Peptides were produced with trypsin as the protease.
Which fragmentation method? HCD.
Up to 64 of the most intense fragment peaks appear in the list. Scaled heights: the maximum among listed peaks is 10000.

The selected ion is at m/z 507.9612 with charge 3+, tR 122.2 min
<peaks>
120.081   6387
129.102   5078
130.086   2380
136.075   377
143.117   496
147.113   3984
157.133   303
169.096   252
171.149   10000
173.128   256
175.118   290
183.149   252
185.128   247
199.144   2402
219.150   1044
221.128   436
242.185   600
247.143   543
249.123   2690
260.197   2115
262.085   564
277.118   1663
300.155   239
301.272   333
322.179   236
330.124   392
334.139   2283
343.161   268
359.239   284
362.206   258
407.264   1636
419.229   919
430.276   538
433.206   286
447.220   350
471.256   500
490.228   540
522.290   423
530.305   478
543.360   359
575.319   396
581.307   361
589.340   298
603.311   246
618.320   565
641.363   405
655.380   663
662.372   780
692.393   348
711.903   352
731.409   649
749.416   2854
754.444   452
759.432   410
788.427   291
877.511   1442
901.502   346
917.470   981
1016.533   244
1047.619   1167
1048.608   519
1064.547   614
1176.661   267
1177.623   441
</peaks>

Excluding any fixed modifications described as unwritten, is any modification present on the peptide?
No reportable modification.

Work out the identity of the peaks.
147.113 [y1 +K], 260.197 [y2 +L], 407.264 [y3 +F], 522.290 [y4 +D], 692.393 [y6 +GL], 749.416 [y7 +G], 877.511 [y8 +K], 1047.619 [y10 +GL], 1176.661 [y11 +E], 662.372 [y12++ +F], 711.903 [y13++ +V], 199.144 [b2 +VV], 129.102 [y1-H2O], 130.086 [y1-NH3], 242.185 [y2-H2O], 731.409 [y7-H2O], 171.149 [a2], 219.150 [internal VF-CO], 247.143 [internal VF], 249.123 [internal FE-CO], 277.118 [internal FE], 300.155 [internal EGL], 334.139 [internal FEG], 343.161 [internal GGLD], 433.206 [internal VFEG], 447.220 [internal FEGL], 120.081 [Imm-F]

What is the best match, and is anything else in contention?
VVFEGLKGGLDFLK - confident

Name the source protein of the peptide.
Ribulose bisphosphate carboxylase large chain (rbcL, G9FID8, Phaeocystis antarctica), residues 192 to 205; it is shared, with other genes numbering 2.

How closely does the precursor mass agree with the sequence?
From the calculated m/z, 507.9607, an error of +1.0 ppm follows.

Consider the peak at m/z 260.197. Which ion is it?
m/z 260.197: y2, the last 2 residues (LK), charge 1+.

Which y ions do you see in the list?
y1, y2, y3, y4, y6, y7, y8, y10, y11, y12 and y13.